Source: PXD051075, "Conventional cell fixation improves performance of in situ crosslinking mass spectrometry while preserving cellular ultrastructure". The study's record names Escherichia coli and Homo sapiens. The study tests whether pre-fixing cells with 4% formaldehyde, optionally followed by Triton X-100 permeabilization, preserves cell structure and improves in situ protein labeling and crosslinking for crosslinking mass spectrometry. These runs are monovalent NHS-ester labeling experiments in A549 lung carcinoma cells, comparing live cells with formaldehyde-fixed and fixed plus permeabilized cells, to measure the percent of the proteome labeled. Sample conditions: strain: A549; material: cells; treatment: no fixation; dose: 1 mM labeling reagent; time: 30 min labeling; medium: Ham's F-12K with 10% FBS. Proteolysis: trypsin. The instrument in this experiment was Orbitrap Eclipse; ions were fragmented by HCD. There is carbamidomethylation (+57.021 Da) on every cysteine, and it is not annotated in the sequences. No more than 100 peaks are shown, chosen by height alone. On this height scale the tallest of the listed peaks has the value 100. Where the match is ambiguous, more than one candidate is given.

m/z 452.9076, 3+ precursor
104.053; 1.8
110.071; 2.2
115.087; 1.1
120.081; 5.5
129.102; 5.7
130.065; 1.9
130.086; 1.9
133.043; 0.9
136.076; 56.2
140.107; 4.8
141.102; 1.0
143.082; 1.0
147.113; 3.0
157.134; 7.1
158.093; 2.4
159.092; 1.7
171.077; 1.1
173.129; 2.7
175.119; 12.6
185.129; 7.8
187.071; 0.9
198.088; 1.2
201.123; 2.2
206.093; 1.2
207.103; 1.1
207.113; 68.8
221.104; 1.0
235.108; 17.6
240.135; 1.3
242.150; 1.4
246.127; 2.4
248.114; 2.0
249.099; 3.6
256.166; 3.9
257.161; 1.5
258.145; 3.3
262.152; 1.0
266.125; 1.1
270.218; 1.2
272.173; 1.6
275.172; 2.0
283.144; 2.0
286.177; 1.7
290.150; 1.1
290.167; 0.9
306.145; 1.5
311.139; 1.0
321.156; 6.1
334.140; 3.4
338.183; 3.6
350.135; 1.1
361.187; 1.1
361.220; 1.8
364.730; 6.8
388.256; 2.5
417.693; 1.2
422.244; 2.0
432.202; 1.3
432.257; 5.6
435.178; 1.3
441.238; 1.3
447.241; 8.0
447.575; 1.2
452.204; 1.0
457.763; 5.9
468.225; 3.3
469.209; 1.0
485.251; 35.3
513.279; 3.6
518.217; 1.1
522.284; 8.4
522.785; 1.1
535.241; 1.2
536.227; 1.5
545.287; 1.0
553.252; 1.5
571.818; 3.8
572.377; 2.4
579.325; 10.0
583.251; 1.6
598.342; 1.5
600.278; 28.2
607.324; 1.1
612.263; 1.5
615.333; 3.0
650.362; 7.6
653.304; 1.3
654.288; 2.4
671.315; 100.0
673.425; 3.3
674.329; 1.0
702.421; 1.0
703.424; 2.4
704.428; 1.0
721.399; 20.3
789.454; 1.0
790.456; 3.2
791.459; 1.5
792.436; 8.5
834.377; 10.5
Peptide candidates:
1. QHWTMTK(+56.03)IQK, tentative
Precursor neutral mass: 1355.701 Da
Annotated peaks:
mz,ion
104.053,Imm-M
110.071,Imm-H
129.102,y1-H2O+
130.086,y1-NH3+
147.113,y1+
159.092,Imm-W
248.114,b2-H2O+
249.099,b2-NH3+
257.161,y2-H2O+
258.145,y2-NH3+
266.125,b2+
275.172,y2+
334.140,b5-NH3++
388.256,y3+
435.178,b3-NH3+
535.241,b4-H2O+
536.227,b4-NH3+
553.252,b4+
572.377,y4+
673.425,y5+